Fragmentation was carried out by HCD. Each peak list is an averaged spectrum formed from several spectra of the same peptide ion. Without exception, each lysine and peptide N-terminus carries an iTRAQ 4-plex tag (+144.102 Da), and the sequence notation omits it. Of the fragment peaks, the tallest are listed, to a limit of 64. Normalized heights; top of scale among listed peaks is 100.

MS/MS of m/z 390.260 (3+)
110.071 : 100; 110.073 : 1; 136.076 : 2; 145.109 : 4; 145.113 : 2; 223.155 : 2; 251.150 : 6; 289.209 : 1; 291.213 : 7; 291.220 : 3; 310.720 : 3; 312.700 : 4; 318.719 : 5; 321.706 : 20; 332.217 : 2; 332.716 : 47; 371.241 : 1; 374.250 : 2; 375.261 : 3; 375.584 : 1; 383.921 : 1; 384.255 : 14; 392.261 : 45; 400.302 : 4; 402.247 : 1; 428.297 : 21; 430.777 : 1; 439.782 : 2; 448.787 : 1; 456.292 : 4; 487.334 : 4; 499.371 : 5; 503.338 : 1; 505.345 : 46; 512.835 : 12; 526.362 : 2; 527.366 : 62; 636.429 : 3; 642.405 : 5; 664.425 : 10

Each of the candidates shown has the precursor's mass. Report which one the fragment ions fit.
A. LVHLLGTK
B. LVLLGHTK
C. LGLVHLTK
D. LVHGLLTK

Final answer: C, LGLVHLTK.

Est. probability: 0.99
Assigned peaks:
291.213,y1
392.261,y2
505.345,y3
642.405,y4
321.706,y4(2+)
371.241,y5(2+)
456.292,y7(2+)
428.297,b3
527.366,b4
664.425,b5
332.716,b5(2+)
439.782,b7(2+)
374.250,y2-H2O
487.334,y3-H2O
312.700,y4-H2O(2+)
430.777,b7-H2O(2+)
400.302,a3
499.371,a4
636.429,a5
384.255,precursor-H2O(3+)
223.155,int(HL-CO)
251.150,int(HL)
110.071,imm(H)
145.109,cleaved tag